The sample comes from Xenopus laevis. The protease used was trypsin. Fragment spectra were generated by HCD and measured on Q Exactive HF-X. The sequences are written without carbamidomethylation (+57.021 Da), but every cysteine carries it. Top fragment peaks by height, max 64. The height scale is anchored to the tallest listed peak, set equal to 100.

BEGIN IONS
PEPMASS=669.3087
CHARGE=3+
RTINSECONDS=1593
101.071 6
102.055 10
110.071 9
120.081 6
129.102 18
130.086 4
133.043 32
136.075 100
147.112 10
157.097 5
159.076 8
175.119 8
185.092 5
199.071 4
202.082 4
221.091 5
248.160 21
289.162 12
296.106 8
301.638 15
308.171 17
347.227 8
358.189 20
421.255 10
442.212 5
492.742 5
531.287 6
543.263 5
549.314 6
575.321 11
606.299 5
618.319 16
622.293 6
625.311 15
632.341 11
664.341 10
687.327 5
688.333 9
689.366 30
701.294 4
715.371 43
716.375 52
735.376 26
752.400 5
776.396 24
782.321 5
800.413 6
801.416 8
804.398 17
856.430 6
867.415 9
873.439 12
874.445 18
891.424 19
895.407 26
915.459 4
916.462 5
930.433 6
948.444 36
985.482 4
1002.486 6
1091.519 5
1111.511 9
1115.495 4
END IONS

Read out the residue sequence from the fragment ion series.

The precursor, m/z 669.3087 with charge state 3+, has neutral mass 2004.904 Da.

In the y series, reading runs from the C-terminus and begins at water plus a proton (19.018):
y1 147.112: +128.094 = K
y2 248.160: +101.048 = T
y3 347.227: +99.067 = V
y5 575.321: +228.094 = a gap (could be D + L/I, or E + V, or M + P, or N + N, in either order)
y6 632.341: +57.020 = G
y7 689.366: +57.025 = G
y8 776.396: +87.030 = S
y9 891.424: +115.028 = D
y10 948.444: +57.020 = G
y11 1111.511: +163.067 = Y
Taking the last y ion from MH+ leaves 894.40 = an unresolved gap

The b series goes from the N-terminus, and its starting value is a proton (1.007):
b 308.171: +307.164 = an unresolved gap
b 421.255: +113.084 = L/I
b 549.314: +128.059 = Q
b 664.341: +115.027 = D
b 735.376: +71.035 = A
b 895.407: +160.031 = C(+57.02)
b 1115.495: +220.088 = a gap (could be G + Y, in either order)

That gives (307.164 Da)LQDACYGDSGG(228.094 Da)VTK; these steps do not settle the rest. Mass does not tell L from I, so L stands for either.

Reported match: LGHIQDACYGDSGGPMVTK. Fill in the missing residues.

307.164 Da is LGH, whose residues add up to 307.164.
228.094 Da is PM, whose residues add up to 228.093.
Whole peptide: calculated 2004.903 Da, measured 2004.904.

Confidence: 0.99
Matched peaks:
101.071 → immonium Q
110.071 → immonium H
129.102 → y1-H2O
130.086 → y1-NH3
133.043 → immonium C(cam)
136.075 → immonium Y
147.112 → y1
202.082 → int SGG
221.091 → int YG
248.160 → y2
308.171 → b3
347.227 → y3
421.255 → b4
549.314 → b5
575.321 → y5
632.341 → y6
664.341 → b6
689.366 → y7
735.376 → b7
776.396 → y8
867.415 → a8
891.424 → y9
895.407 → b8
930.433 → y10-H2O
948.444 → y10
1111.511 → y11
1115.495 → b10
Probable second peptide in the scan: KSVEDQLNSEGTPSLENR [z=3] - y1 175.119, y2 289.162, y4 531.287, y5 618.319, b6 687.327, y6 715.371, b7 800.413, y8 873.439, y9 1002.486